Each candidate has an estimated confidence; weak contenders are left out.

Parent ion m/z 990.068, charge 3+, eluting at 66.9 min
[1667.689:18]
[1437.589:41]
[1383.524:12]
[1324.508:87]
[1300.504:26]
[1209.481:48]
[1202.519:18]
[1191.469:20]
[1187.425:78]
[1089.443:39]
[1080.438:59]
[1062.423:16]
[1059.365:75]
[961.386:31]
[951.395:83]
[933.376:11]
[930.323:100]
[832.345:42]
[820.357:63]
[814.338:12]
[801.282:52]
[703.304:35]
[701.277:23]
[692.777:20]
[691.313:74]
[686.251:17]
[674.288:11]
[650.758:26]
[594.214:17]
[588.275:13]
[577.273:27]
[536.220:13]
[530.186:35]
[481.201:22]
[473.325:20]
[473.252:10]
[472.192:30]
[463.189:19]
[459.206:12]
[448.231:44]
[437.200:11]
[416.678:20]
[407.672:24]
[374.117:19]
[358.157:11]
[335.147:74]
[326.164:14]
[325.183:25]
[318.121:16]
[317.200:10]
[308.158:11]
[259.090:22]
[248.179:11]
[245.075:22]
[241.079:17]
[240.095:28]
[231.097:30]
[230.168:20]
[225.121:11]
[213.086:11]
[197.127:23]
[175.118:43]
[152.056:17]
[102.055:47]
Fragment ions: 175.118 [y1 +R]; 335.147 [y2 +C[Carbamidomethyl]]; 448.231 [y3 +I]; 577.273 [y4 +E]; 691.313 [y5 +N]; 820.357 [y6 +E]; 951.395 [y7 +M]; 1080.438 [y8 +E]; 1209.481 [y9 +E]; 1324.508 [y10 +D]; 1437.589 [y11 +L]; 1667.689 [y13 +TE]; 317.200 [b1 +[TMT6plex]-S]; 686.251 [b4 +S[Phospho]SD]; 801.282 [b5 +D]; 930.323 [b6 +E]; 1059.365 [b7 +E]; 1187.425 [b8 +Q]; 1300.504 [b9 +L]; 318.121 [y2-NH3]; 674.288 [y5-NH3]; 1062.423 [y8-H2O]; 1191.469 [y9-H2O]; 473.252 [b3-H3PO4]; 588.275 [b4-H3PO4]; 703.304 [b5-H3PO4]; 832.345 [b6-H3PO4]; 961.386 [b7-H3PO4]; 1089.443 [b8-H3PO4]; 1202.519 [b9-H3PO4]; 213.086 [internal TE-H2O]; 231.097 [internal TE]; 241.079 [internal EE-H2O]; 245.075 [internal DE]; 259.090 [internal EE]; 358.157 [internal ELD]; 374.117 [internal DEE]; 459.206 [internal TELD]; 102.055 [immonium E]; 230.168 [tag ion]
Proposed peptide: [TMT6plex]-SS[Phospho]SDDEEQLTELDEEMENEIC[Carbamidomethyl]R via the M+1 peak
Reliability: 0.60
Other contenders: [TMT6plex]-SSS[Phospho]DDEEQLTELDEEMENEIC[Carbamidomethyl]R via the M+1 peak - 0.35
The fragments leave the site open.
From protein: Protein SAAL1 (SAAL1, Q96ER3)
Species: Homo sapiens
Neutral mass: 2967.182 Da (M+1 peak)

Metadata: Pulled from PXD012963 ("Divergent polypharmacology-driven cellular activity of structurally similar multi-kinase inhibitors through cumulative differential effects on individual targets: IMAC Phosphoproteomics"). Taxon: Homo sapiens. Conditions of this sample: strain: NCI-H1155; material: cells; health: lung cancer cell line; dose: 1 µM; time: 3 h; extract: IMAC phosphopeptide enrichment; tmt channels: DMSO vehicle, foretinib, cabozantinib (duplicates each). Protease: trypsin. Analysis was carried out on Q Exactive.